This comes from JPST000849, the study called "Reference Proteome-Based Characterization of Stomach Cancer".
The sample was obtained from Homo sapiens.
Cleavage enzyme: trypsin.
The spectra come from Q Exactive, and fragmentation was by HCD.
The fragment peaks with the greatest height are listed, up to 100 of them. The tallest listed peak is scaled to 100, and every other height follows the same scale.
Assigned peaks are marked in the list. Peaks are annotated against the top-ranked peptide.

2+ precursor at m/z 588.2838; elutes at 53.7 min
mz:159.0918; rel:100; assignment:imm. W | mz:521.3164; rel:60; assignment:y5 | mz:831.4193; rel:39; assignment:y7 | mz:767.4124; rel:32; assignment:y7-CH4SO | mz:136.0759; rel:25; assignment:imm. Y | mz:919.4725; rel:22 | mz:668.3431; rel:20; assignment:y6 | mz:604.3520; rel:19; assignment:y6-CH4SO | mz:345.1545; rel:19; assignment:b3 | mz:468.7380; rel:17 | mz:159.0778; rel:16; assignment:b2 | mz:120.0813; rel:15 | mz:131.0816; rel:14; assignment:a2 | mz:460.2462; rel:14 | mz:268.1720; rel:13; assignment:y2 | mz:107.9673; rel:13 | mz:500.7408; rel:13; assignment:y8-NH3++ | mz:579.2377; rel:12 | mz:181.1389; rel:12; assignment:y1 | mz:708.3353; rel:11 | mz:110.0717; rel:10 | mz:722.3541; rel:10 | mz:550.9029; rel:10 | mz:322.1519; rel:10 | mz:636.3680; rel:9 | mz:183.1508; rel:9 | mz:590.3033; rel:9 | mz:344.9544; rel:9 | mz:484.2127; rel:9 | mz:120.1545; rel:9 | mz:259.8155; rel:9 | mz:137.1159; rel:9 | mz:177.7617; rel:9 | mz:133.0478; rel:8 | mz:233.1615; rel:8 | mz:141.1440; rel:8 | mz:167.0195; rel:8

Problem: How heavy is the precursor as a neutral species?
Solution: 1174.553 Da [(m/z − 1.00728) × 2].

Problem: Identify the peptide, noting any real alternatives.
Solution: SAWYM[+15.9949]GPVSR[+6.0201]
Conf.: 99%
Next best: -

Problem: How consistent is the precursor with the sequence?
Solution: Referenced to the computed m/z of 588.2841, the error is -0.5 ppm.

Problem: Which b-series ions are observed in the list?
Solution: b2 and b3.

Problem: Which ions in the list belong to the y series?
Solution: y1, y2, y5, y6 and y7.

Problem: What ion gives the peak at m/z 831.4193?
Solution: That peak, m/z 831.4193, is y7: the last 7 residues (YMGPVSR), charge 1+.